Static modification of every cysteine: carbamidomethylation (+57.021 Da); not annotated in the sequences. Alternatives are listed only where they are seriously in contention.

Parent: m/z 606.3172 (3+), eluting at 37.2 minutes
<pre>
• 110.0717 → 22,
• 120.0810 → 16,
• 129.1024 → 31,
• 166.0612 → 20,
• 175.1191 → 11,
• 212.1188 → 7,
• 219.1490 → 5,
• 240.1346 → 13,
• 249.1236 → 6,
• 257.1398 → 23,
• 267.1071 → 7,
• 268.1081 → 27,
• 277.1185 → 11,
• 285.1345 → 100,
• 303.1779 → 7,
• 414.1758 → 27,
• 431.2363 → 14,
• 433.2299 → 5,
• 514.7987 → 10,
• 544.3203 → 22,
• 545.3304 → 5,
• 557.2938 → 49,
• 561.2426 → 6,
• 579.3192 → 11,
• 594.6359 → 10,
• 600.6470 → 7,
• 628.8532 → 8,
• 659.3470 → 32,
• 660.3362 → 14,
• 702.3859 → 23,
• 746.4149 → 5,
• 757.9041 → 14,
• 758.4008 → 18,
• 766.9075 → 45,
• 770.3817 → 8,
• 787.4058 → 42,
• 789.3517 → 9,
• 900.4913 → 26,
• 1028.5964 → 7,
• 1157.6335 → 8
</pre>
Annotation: 110.0717: Imm-H | 120.0810: Imm-F | 175.1191: y(1) | 249.1236: EF-CO internal | 257.1398: a(2) | 267.1071: HE internal | 277.1185: EF internal | 285.1345: b(2) | 303.1779: y(2) | 414.1758: b(3) | 431.2363: y(3) | 514.7987: y(8)++ | 544.3203: y(4) | 557.2938: y(13)+++ | 561.2426: b(4) | 579.3192: y(9)++ | 600.6470: precursor-NH3+++ | 628.8532: y(10)++ | 659.3470: y(5) | 702.3859: y(11)++ | 757.9041: y(12)-H2O++ | 758.4008: y(12)-NH3++ | 766.9075: y(12)++ | 770.3817: y(6)-NH3 | 787.4058: y(6) | 789.3517: b(6) | 900.4913: y(7) | 1157.6335: y(9)
First choice: FHEFVEKLQDIQQR, 99%
Modified residues: none; Matched intensity: 80%; Bond coverage: 13 of 13

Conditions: The sample is from Homo sapiens. Experimental condition: strain: HEK293T; medium: DMEM with 10% fetal calf serum and 2 mM glutamine; method: Q Exactive, HCD, label-free. Proteolysis: trypsin. Fragmentation type: HCD.